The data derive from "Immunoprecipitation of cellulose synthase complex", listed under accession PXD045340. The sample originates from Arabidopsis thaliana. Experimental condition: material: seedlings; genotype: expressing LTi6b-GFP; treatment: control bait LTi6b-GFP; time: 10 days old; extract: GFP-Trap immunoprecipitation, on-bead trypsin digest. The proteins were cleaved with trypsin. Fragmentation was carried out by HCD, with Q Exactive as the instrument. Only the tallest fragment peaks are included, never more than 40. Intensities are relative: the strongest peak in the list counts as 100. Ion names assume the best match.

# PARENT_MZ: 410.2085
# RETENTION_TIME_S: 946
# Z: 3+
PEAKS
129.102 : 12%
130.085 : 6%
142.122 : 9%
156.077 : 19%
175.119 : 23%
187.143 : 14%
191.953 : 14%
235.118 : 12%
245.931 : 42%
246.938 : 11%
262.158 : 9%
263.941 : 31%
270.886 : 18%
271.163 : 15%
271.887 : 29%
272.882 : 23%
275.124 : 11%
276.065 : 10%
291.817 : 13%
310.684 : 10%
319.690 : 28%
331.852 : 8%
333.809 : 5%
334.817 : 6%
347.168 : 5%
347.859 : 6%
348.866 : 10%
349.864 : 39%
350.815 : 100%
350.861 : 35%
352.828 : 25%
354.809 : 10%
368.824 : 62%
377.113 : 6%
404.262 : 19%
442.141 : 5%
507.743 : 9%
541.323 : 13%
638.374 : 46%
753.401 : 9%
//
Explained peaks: 175.119 [y1+] | 187.143 [a2+] | 262.158 [y4-H2O++] | 271.163 [y4++] | 310.684 [y5-H2O++] | 319.690 [y5++] | 377.113 [internal TC(+57.02)D] | 404.262 [y3+] | 507.743 [y8++] | 541.323 [y4+] | 638.374 [y5+] | 753.401 [y6+]
Shortlist:
1. LTTC(+57.02)DPHTKR: high, 99%
Error: +0.5 ppm | Explained intensity: 26% | Observed mass: 1227.604 Da | Order not shown by the fragments: L1-T2, T3-C4, T8-K9